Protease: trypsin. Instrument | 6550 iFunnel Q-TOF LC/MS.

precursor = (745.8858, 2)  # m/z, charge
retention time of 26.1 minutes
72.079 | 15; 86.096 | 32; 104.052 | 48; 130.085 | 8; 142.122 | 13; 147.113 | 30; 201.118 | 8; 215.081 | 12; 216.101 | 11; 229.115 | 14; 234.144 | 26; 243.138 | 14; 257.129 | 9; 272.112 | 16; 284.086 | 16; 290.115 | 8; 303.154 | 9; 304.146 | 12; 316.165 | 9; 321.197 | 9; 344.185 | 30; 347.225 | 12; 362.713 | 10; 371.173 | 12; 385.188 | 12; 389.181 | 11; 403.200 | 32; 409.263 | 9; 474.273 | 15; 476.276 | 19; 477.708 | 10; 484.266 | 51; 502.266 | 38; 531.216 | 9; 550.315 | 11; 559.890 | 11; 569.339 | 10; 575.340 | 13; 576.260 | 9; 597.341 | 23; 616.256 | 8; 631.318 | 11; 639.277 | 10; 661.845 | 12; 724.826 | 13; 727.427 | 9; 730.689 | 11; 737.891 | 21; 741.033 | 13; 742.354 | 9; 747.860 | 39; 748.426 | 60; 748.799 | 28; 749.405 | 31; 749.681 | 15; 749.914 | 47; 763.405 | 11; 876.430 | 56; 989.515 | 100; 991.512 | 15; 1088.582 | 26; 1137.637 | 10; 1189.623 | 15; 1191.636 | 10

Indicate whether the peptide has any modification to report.
No.

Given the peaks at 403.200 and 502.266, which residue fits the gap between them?
A gap of 99.066 fits valine (V), residue mass 99.068.

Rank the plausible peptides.
1. LGMTVIEGDVEISK: 0.99

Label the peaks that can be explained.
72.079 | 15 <imm(V)>; 86.096 | 32 <imm(L/I)>; 104.052 | 48 <imm(M)>; 130.085 | 8 <y1-17>; 142.122 | 13 <?>; 147.113 | 30 <y1>; 201.118 | 8 <?>; 215.081 | 12 <?>; 216.101 | 11 <?>; 229.115 | 14 <?>; 234.144 | 26 <y2>; 243.138 | 14 <?>; 257.129 | 9 <?>; 272.112 | 16 <?>; 284.086 | 16 <?>; 290.115 | 8 <GMT internal>; 303.154 | 9 <?>; 304.146 | 12 <?>; 316.165 | 9 <?>; 321.197 | 9 <?>; 344.185 | 30 <?>; 347.225 | 12 <y3>; 362.713 | 10 <?>; 371.173 | 12 <?>; 385.188 | 12 <b4-18>; 389.181 | 11 <?>; 403.200 | 32 <b4>; 409.263 | 9 <?>; 474.273 | 15 <a5>; 476.276 | 19 <y4>; 477.708 | 10 <?>; 484.266 | 51 <b5-18>; 502.266 | 38 <b5>; 531.216 | 9 <?>; 550.315 | 11 <?>; 559.890 | 11 <?>; 569.339 | 10 <?>; 575.340 | 13 <y5>; 576.260 | 9 <?>; 597.341 | 23 <b6-18>; 616.256 | 8 <?>; 631.318 | 11 <?>; 639.277 | 10 <?>; 661.845 | 12 <?>; 724.826 | 13 <?>; 727.427 | 9 <?>; 730.689 | 11 <?>; 737.891 | 21 <?>; 741.033 | 13 <?>; 742.354 | 9 <?>; 747.860 | 39 <?>; 748.426 | 60 <?>; 748.799 | 28 <?>; 749.405 | 31 <?>; 749.681 | 15 <?>; 749.914 | 47 <?>; 763.405 | 11 <?>; 876.430 | 56 <y8>; 989.515 | 100 <y9>; 991.512 | 15 <?>; 1088.582 | 26 <y10>; 1137.637 | 10 <?>; 1189.623 | 15 <y11>; 1191.636 | 10 <?>

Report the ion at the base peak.
m/z 989.515 = y9; the last 9 residues (IEGDVEISK), charge 1+.